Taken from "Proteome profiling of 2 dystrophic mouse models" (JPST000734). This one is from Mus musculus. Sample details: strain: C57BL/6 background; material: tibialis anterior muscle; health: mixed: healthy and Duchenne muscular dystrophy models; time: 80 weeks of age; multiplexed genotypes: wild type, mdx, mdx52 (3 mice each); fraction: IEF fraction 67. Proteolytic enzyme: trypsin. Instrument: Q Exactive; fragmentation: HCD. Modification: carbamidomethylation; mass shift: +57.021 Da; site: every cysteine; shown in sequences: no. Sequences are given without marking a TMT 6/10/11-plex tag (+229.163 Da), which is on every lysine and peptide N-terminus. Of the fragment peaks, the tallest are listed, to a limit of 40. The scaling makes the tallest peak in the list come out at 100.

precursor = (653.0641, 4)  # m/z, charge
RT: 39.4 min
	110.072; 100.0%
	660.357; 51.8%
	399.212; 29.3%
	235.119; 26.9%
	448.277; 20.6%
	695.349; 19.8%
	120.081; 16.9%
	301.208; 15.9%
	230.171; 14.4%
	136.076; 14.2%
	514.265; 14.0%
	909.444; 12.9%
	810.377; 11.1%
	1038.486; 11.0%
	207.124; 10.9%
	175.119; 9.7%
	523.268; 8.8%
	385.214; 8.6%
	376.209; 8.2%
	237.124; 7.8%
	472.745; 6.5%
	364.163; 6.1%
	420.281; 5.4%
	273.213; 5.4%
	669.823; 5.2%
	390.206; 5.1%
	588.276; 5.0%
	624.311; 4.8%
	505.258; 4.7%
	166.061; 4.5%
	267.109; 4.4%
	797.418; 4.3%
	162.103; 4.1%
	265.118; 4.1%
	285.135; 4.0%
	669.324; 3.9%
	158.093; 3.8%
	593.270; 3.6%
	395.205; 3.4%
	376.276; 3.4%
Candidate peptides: {"AFPDHFTYEPHEVDATQGYR": 0.99}
Modified residues: only the fixed ones; Elemental formula: C116[13C]4H166N29[15N]O36; Calculated mass: 2608.2186 Da; Error: +3.3 ppm; Backbone bonds with an ion: 15 of 19; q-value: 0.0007; From protein: Glycogen [starch] synthase, muscle (Gys1, Q9Z1E4); Protein positions: 616-635; Stretches of unproven order: P3-D4, T7-E9, G18-Y19
Ion assignments: 110.072: immonium H | 660.357: b4 | 399.212: b5 2+ | 235.119: PH internal | 448.277: b2 | 695.349: y6 | 120.081: immonium F | 301.208: b1 | 230.171: whole tag | 136.076: immonium Y | 514.265: b7-H2O 2+ | 909.444: y8 | 810.377: y7 | 1038.486: y9 | 207.124: PH-CO internal | 175.119: y1 | 523.268: y4 | 237.124: TY-CO internal | 472.745: b6 2+ | 364.163: EPH internal | 420.281: a2 | 273.213: a1 | 669.823: b9 2+ isotope | 390.206: b5-H2O 2+ | 588.276: y10 2+ | 624.311: y5 | 267.109: HE internal | 797.418: b5 | 265.118: TY internal | 285.135: HF internal | 669.324: b9 2+ | 158.093: y1-NH3 | 395.205: y3